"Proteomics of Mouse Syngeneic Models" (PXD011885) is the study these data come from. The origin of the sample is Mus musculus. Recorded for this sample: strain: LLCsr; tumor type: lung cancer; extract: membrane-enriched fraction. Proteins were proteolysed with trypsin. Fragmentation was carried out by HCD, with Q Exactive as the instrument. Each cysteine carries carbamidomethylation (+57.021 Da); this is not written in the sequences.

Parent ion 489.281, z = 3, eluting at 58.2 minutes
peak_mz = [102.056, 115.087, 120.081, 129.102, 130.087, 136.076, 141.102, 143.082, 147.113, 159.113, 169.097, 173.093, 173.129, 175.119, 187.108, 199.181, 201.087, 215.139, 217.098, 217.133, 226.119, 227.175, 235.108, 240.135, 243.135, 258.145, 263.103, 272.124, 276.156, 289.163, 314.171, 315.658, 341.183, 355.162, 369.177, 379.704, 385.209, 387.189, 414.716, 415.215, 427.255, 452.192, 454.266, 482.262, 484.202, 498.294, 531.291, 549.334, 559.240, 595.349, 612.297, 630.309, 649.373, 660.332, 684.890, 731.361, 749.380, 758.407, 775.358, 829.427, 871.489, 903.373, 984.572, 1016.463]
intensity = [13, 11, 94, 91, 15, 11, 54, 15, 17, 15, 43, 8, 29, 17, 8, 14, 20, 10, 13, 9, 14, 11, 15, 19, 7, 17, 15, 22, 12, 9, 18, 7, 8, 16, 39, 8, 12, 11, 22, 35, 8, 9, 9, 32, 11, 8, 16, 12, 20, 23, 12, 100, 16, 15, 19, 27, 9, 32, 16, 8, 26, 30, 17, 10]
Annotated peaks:
m/z 147.113: y1
m/z 276.156: y2
m/z 630.309: y5
m/z 315.658: y5^2
m/z 758.407: y6
m/z 379.704: y6^2
m/z 871.489: y7
m/z 984.572: y8
m/z 549.334: y9^2
m/z 649.373: y11^2
m/z 684.890: y12^2
m/z 169.097: b2
m/z 240.135: b3
m/z 369.177: b4
m/z 482.262: b5
m/z 595.349: b6
m/z 129.102: y1-H2O
m/z 130.087: y1-NH3
m/z 258.145: y2-H2O
m/z 387.189: y3-H2O
m/z 612.297: y5-H2O
m/z 141.102: a2
m/z 341.183: a4
m/z 454.266: a5
m/z 115.087: internal AA-CO
m/z 143.082: internal AA
m/z 173.093: internal AE-CO
m/z 199.181: internal IL-CO
m/z 201.087: internal AE
m/z 215.139: internal EI-CO
m/z 226.119: internal PQ
m/z 227.175: internal IL
m/z 243.135: internal EI
m/z 272.124: internal AAE
m/z 314.171: internal AEI
m/z 355.162: internal PQE
m/z 385.209: internal AAEI
m/z 427.255: internal AEIL
m/z 484.202: internal PQEE
m/z 102.056: E immonium
Call: PAAEILIKPQEEK
Chance of being right: 99%
Chemical formula: C66H112N16O21; Monoisotopic mass: 1464.8188 Da; Bond coverage: 10 of 12; Protein match: Proliferation marker protein Ki-67 (Mki67, E9PVX6); Location: 3110-3122; Observed mass: 1464.821 Da; Order taken from the database: P9-E11